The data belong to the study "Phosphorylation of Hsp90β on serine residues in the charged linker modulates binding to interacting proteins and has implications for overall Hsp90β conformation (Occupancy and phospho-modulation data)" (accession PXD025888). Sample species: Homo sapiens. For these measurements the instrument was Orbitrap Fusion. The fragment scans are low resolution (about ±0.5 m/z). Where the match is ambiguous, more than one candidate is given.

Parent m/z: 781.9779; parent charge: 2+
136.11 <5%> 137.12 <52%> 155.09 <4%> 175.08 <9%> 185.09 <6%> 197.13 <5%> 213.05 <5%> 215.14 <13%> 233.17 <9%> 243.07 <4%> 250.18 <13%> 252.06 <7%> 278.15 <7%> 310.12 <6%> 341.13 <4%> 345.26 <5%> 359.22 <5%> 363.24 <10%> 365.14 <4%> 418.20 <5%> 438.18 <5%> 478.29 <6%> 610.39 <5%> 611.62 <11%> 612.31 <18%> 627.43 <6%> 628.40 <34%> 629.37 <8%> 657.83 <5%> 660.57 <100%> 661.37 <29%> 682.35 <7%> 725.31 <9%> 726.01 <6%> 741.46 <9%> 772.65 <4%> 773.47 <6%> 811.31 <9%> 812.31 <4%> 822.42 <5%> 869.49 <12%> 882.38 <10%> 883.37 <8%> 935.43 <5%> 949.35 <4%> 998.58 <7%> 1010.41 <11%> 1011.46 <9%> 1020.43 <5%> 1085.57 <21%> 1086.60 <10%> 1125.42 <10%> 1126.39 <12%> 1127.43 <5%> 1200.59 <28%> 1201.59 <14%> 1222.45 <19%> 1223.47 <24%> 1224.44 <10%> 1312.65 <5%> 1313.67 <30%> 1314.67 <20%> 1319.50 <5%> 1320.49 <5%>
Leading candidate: LK(+8.01)LDSEQLPLR(+10.01)PK(+8.01)
ID confidence: high, 99%
Elemental formula: C51[13C]18H121N11[15N]8O20; Calculated monoisotopic mass: 1561.9402 Da; Mass error: +0.7 ppm; Bond coverage: 11 of 12; From protein: CD2-associated protein (CD2AP, Q9Y5K6); Protein positions: 445-457; Organism: Homo sapiens; Precursor neutral mass: 1561.941 Da; Residues whose order the peaks leave open: P9-L10
Fragment assignments: 137.12 y1-H2O; 155.09 y1; 233.17 b2-NH3; 250.18 b2; 252.06 y2; 345.26 b3-H2O; 363.24 b3; 418.20 y3; 478.29 b4; 610.39 y5-H2O; 628.40 y5; 629.37 y5 M+1; 725.31 y12++; 741.46 y6; 822.42 b7; 869.49 y7; 935.43 b8; 998.58 y8; 1085.57 y9; 1086.60 y9 M+1; 1200.59 y10; 1201.59 y10 M+1; 1313.67 y11; 1314.67 y11 M+1